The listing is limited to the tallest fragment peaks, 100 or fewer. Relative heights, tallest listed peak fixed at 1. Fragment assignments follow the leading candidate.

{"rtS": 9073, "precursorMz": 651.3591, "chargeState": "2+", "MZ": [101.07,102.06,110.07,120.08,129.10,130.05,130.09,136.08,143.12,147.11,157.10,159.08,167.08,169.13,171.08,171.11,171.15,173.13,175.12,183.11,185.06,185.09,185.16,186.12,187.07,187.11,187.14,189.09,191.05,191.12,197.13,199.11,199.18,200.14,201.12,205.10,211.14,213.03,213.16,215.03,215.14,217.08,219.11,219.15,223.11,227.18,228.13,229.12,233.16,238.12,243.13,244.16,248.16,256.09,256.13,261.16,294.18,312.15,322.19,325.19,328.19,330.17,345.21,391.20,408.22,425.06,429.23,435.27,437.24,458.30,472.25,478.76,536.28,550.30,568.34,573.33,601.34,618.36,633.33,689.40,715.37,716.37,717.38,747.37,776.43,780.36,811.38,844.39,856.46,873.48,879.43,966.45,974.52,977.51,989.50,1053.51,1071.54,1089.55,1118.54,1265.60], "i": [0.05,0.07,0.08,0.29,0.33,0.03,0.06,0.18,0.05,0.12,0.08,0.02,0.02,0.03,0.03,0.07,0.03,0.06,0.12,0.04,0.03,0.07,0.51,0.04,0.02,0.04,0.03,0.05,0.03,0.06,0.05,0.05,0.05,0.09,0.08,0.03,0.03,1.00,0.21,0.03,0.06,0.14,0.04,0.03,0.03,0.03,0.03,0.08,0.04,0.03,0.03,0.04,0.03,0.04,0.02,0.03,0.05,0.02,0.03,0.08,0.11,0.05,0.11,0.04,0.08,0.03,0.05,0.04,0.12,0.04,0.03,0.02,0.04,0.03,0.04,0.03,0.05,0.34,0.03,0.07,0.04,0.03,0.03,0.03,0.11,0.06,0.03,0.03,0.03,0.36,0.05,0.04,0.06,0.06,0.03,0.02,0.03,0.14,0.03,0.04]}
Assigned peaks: 147.11 y1 +K, 294.18 y2 +F, 408.22 y3 +N, 618.36 y5 +PL, 689.40 y6 +A, 776.43 y7 +S, 873.48 y8 +P, 437.24 y8²⁺, 974.52 y9 +T, 1089.55 y10 +D, 213.16 b2 +VL, 328.19 b3 +D, 429.23 b4 +T, 129.10 y1-H2O, 130.09 y1-NH3, 391.20 y3-NH3, 601.34 y5-NH3, 856.46 y8-NH3, 478.76 y9-H2O²⁺, 1071.54 y10-H2O, 536.28 y10-H2O²⁺, 185.16 a2, 238.12 internal PSA-H2O, 256.13 internal PSA, 312.15 internal LDT-H2O, 325.19 internal PLN, 330.17 internal LDT, 472.25 internal PLNF, 120.08 immonium F
Putative IDs:
* VLDTPSAPLNFK (high)
PTMs: none
Molecular formula: C60H96N14O18
Calculated mass: 1300.7027 Da
Precursor error: +0.7 ppm
Intensity explained: 45%
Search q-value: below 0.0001
Protein: Titin isoform X1 (ttn.1, A0AC58GHJ4)
Protein's organism: Danio rerio
Precursor neutral mass: 1300.704 Da
Residues whose order the peaks leave open: V1-L2, P8-L9

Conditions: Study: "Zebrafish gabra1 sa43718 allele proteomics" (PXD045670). This sample is of Danio rerio origin. Experimental condition: material: whole brain homogenate. Peptides were produced with trypsin as the protease. Instrument = Q Exactive.